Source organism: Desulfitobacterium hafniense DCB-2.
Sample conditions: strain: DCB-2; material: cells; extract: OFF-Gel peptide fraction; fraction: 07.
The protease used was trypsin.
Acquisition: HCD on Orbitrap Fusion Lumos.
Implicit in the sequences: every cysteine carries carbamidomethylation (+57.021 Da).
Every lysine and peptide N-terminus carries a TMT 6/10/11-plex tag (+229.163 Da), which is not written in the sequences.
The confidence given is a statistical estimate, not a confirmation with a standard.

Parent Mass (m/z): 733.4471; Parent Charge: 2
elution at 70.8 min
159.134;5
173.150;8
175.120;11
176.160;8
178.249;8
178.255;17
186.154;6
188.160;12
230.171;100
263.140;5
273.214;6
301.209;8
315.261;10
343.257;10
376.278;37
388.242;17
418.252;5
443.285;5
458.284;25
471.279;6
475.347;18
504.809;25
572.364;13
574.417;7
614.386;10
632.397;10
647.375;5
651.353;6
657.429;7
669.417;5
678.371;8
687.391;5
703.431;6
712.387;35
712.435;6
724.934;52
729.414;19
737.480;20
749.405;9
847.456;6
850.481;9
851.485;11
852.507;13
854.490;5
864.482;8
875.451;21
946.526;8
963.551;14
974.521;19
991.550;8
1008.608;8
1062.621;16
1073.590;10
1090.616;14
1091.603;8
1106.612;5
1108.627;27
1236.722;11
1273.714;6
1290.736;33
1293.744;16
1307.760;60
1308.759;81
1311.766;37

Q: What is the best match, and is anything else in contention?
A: LDRDYVVK - confident, 99%

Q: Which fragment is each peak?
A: y1+ (376.278); y2+ (475.347); y3+ (574.417); y4+ (737.480); y5+ (852.507); y6+ (1008.608); y6++ (504.809); b1+ (343.257); b2+ (458.284); b3+ (614.386); b4+ (729.414); b6+ (991.550); b7+ (1090.616); y7-NH3+ (1106.612); b4-NH3+ (712.387); b5-NH3+ (875.451); b6-NH3+ (974.521); b7-NH3+ (1073.590); a1+ (315.261); a6+ (963.551); a7+ (1062.621); precursor-NH3++ (724.934); intact tag (230.171)

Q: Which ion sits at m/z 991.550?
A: The peak at m/z 991.550 is b6+: the first 6 residues (LDRDYV), charge 1+.

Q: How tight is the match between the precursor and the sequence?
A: Using the theoretical m/z of 733.4426, one obtains an error of +6.2 ppm.

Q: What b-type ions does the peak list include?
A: b1, b2, b3, b4, b6 and b7.